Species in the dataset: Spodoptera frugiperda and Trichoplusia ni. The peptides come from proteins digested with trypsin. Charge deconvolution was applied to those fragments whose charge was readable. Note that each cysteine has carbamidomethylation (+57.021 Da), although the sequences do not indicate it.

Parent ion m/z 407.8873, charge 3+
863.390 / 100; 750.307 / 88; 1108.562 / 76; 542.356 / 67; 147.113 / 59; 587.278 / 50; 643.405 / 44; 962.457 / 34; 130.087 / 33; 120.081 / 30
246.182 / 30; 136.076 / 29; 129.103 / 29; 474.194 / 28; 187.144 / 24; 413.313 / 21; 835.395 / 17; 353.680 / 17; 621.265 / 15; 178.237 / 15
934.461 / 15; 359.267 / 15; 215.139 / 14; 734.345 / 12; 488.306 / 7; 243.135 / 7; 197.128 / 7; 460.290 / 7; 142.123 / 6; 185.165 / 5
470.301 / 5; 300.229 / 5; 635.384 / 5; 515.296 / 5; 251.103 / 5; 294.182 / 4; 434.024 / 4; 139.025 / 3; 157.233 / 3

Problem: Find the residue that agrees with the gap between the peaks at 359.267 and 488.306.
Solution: The residue mass of glutamate (E) is 129.043, which matches the gap of 129.039.

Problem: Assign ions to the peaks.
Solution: 863.390 = b7; 1108.562 = y9; 147.113 = y1; 587.278 = b5; 130.087 = y1-NH3; 120.081 = imm. F; 246.182 = y2; 129.103 = y1-H2O; 474.194 = SRDD internal; 835.395 = a7; 359.267 = y3; 215.139 = EL-CO internal; 734.345 = b6; 488.306 = y4; 243.135 = EL internal; 470.301 = y4-H2O; 635.384 = y5

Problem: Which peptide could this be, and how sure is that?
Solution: LSRDDFELVK, confident, 99%

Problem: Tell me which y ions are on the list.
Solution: y1, y2, y3, y4, y5 and y9.